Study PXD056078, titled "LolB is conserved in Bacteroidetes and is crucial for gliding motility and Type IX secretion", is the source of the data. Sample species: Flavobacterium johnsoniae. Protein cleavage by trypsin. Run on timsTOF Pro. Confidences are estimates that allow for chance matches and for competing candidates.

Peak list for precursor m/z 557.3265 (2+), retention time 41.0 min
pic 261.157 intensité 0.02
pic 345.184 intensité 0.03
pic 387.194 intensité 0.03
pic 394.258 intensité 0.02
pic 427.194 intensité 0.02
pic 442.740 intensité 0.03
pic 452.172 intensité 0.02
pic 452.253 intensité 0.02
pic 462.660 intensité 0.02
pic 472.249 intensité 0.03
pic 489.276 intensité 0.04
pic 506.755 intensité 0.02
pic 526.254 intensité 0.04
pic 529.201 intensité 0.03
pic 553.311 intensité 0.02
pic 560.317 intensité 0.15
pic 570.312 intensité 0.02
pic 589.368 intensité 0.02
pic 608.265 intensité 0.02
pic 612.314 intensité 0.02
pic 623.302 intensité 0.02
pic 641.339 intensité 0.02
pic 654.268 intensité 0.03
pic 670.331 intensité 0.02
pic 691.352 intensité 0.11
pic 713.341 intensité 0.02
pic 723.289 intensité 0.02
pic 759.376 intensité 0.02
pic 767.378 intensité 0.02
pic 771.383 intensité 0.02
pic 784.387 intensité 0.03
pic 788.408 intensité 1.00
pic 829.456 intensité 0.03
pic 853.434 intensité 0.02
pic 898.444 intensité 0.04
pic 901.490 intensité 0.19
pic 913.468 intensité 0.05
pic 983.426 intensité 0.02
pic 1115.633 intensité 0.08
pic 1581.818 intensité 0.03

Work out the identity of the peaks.
489.276 → y5
560.317 → y6
691.352 → y7
788.408 → y8
901.490 → y9
472.249 → y5-NH3
771.383 → y8-NH3
442.740 → y9-NH3²⁺

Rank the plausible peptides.
IVIPMAGLGSR
Confidence in the match: confident
Runners-up: none

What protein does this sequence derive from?
Nucleotidyl transferase (Fjoh_0347, A5FN42), residues 9 to 19.

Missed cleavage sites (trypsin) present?
No.